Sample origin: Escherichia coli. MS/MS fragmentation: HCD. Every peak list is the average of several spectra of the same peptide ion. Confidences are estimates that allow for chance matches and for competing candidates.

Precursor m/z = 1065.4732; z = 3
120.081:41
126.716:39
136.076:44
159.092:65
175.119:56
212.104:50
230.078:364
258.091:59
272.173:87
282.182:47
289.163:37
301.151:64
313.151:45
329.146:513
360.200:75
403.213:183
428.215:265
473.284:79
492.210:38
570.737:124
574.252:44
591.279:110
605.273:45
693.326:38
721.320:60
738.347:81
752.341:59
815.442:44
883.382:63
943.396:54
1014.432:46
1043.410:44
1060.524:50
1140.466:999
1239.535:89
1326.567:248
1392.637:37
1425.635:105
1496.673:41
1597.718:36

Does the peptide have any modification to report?
Yes, as follows: carbamidomethylation on C12 and carbamidomethylation on C22.

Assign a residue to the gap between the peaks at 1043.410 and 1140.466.
Observed 97.056, residue mass 97.053, matched to proline (P).

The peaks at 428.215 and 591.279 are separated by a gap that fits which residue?
They sit 163.064 apart, and that matches tyrosine (Y) (residue mass 163.063).

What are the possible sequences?
DNVVYFPNTASC[+57.0215]GTATAVSVPC[+57.0215]MFSDMPR [99%]

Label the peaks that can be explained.
120.081,Imm-F
136.076,Imm-Y
175.119,y(1)
212.104,int PN
230.078,b(2)
258.091,int PC[+57.0215]
272.173,y(2)
301.151,a(3)
313.151,int PNT
329.146,b(3)
403.213,y(3)
428.215,b(4)
570.737,y(9)²⁺
574.252,b(5)-NH3
591.279,b(5)
605.273,y(5)
721.320,b(6)-NH3
738.347,b(6)
752.341,y(6)
883.382,y(7)
1043.410,y(8)
1140.466,y(9)
1239.535,y(10)
1326.567,y(11)
1496.673,y(13)
1597.718,p²⁺